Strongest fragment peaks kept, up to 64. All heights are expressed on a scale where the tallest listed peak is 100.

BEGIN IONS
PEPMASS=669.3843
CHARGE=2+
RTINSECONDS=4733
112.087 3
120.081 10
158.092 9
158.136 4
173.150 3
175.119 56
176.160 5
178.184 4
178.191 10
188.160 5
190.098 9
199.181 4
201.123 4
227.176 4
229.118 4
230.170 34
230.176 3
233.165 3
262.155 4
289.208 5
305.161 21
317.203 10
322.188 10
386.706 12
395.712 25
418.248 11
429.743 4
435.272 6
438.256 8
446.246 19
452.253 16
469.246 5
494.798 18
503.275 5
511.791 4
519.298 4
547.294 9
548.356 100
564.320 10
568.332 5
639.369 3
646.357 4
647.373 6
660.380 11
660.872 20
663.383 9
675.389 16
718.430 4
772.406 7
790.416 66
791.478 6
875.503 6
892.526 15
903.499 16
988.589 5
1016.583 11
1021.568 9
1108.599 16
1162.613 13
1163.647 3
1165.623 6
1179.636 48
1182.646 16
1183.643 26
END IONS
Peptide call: SETK(tmt)DLLFR
Confidence: high
Alternative assignments: none found
Modifications: a TMT 6/10/11-plex tag on K4
Theoretical neutral mass: 1336.7554 Da
Bond coverage: 5 of 8
Protein: Serotransferrin (TF, P02787)
Position in protein: 643-651
Assigned peaks: R-NH3 immonium = 112.087; F immonium = 120.081; y1-NH3+ = 158.092; y1+ = 175.119; int(LL-CO) = 199.181; int(DL-CO) = 201.123; int(LL) = 227.176; int(DL) = 229.118; tag ion = 230.170; y2-NH3+ = 305.161; y2+ = 322.188; b5-H2O++ = 386.706; b5++ = 395.712; y3-NH3+ = 418.248; y3+ = 435.272; b6++ = 452.253; y4+ = 548.356; y5-NH3+ = 646.357; parent-H2O++ = 660.380; parent-NH3++ = 660.872; y5+ = 663.383; b4+ = 675.389; b5-H2O+ = 772.406; b5+ = 790.416; a6+ = 875.503; b6+ = 903.499; a7+ = 988.589; b7+ = 1016.583; b8+ = 1163.647

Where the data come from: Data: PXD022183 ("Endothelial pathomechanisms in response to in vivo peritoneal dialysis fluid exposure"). The sample was taken from Homo sapiens. The protease used was trypsin. Instrument: Q Exactive (fragmentation by HCD).